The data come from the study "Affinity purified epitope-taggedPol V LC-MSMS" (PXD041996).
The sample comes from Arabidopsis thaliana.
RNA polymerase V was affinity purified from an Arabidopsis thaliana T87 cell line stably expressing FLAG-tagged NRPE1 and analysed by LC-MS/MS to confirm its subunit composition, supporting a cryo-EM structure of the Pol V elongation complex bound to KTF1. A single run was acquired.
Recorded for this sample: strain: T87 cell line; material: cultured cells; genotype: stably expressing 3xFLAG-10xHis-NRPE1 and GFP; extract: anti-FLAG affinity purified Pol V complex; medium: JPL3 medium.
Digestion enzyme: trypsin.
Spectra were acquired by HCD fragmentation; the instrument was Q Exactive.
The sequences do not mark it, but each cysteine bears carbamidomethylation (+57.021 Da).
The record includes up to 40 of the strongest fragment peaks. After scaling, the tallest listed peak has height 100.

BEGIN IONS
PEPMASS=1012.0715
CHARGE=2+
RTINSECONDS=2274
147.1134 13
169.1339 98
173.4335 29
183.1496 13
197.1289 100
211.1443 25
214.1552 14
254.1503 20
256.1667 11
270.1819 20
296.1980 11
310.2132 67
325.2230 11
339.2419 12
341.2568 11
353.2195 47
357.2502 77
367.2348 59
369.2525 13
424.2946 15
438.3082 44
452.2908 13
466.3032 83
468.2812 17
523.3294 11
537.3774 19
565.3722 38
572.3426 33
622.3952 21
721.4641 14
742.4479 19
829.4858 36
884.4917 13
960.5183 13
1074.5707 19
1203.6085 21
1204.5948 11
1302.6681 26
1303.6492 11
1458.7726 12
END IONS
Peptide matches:
1) VGVPVLGVVENMSGLSQPLK [almost certain, 99%]
Chemical formula: C90H155N23O27S | Monoisotopic mass: 2022.1183 Da | Error: +5.0 ppm | Explained intensity: 68% | Species: Arabidopsis thaliana
Peak assignments: 147.1134 -> y1, 357.2502 -> y3, 572.3426 -> y5, 742.4479 -> y7, 829.4858 -> y8, 960.5183 -> y9, 1074.5707 -> y10, 1203.6085 -> y11, 1302.6681 -> y12, 1458.7726 -> y14, 884.4917 -> y17^2, 256.1667 -> b3, 353.2195 -> b4, 452.2908 -> b5, 565.3722 -> b6, 622.3952 -> b7, 721.4641 -> b8, 339.2419 -> y3-18, 468.2812 -> y4-17, 325.2230 -> a4, 424.2946 -> a5, 537.3774 -> a6, 254.1503 -> int(GVP), 270.1819 -> int(VLG), 296.1980 -> int(VPV), 310.2132 -> int(PVL), 367.2348 -> int(PVLG), 369.2525 -> int(VLGV), 466.3032 -> int(PVLGV)